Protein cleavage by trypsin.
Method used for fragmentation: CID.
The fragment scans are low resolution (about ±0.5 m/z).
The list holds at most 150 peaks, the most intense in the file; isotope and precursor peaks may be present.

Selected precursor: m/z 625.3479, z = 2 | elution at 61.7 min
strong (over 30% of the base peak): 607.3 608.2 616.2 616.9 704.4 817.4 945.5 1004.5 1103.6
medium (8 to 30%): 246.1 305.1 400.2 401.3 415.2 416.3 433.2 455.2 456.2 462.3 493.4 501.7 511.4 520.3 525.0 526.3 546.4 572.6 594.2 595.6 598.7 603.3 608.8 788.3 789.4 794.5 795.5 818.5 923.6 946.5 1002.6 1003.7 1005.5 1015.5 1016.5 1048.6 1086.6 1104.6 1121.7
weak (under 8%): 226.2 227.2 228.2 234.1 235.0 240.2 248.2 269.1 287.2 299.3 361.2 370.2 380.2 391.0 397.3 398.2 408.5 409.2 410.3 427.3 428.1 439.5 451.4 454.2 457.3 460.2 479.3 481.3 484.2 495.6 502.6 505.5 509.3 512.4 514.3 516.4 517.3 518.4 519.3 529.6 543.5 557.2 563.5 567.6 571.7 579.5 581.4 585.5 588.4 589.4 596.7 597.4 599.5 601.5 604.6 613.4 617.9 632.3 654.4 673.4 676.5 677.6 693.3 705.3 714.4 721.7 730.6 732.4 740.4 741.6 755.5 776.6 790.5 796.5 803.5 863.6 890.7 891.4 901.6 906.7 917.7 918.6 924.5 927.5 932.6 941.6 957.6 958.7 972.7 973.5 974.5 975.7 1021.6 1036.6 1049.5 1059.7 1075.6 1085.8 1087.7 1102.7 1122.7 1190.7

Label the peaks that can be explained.
m/z 616.2: p-H2O^2
m/z 817.4: b6
m/z 945.5: b7
m/z 704.4: b5
m/z 1103.6: b9
m/z 1002.6: b8
m/z 305.1: y3
m/z 794.5: y7
m/z 1086.6: b9-NH3
m/z 456.2: b3
m/z 1104.6: b9 isotope
m/z 818.5: b6 isotope
m/z 946.5: b7 isotope
m/z 416.3: y4-NH3
m/z 1003.7: b8 isotope
m/z 462.3: y8^2
m/z 433.2: y4
m/z 923.6: y8
m/z 546.4: y5
m/z 415.2: y4-H2O
m/z 557.2: b4
m/z 287.2: y3-H2O
m/z 705.3: b5 isotope
m/z 248.2: y2
m/z 1036.6: y9
m/z 1087.7: b9-NH3 isotope
m/z 927.5: b7-H2O
m/z 457.3: b3 isotope
m/z 299.3: a2
m/z 924.5: y8 isotope

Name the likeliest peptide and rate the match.
(+57.02)-RLETFLQGTK
Chance of being right: 0.85

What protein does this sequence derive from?
Putative aldehyde dehydrogenase DhaS (dhaS, O34660), residues 11 to 20.

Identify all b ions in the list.
b3, b4, b5, b6, b7, b8 and b9.

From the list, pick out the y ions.
y2, y3, y4, y5, y7, y8 and y9.

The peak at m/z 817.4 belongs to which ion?
The annotation at m/z 817.4 is b6, which stands for the first 6 residues (RLETFL), charge 1+.